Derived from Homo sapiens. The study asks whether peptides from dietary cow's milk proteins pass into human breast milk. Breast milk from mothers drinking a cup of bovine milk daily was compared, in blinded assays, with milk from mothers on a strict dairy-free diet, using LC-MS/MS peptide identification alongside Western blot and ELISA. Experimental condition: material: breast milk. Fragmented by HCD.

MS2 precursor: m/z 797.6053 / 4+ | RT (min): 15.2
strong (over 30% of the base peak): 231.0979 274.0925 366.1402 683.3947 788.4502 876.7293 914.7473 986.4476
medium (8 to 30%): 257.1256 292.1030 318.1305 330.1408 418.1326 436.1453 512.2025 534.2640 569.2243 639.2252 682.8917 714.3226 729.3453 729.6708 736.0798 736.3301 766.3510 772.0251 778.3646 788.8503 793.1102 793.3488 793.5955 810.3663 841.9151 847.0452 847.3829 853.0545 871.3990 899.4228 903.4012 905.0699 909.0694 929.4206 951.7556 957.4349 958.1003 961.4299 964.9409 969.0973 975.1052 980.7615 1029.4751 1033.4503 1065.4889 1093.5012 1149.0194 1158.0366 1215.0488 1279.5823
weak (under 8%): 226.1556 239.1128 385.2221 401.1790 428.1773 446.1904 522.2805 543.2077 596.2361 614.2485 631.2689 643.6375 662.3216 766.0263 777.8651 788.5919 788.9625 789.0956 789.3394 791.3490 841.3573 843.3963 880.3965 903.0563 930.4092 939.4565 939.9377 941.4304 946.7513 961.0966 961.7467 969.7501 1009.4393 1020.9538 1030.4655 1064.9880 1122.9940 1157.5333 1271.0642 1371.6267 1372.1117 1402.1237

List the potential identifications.
- TESQNAQDQGAEMDKSSQETQRSEHKTH, almost certain

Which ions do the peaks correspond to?
257.13,y2
385.22,y3
522.28,y4
777.87,y13^2
841.92,y14^2
899.42,y15^2
964.94,y16^2
643.64,y16^3
1029.48,y17^2
1064.99,y18^2
1093.50,y19^2
729.35,y19^3
1157.53,y20^2
772.03,y20^3
1215.05,y21^2
810.37,y21^3
853.05,y22^3
876.73,y23^3
1371.63,y24^2
914.75,y24^3
957.43,y25^3
986.45,y26^3
231.10,b2
318.13,b3
446.19,b4
631.27,b6
239.11,y2-18
1020.95,y17-17^2
1149.02,y20-17^2
428.18,b4-18
543.21,b5-17
614.25,b6-17
793.11,prec-18^4
793.35,prec-17^4
330.14,internal SQN
401.18,internal SQNA
793.60,prec-17^4+i
1065.49,y18^2+i
1158.04,y20^2+i

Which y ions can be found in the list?
y2, y3, y4, y13, y14, y15, y16, y17, y18, y19, y20, y21, y22, y23, y24, y25 and y26.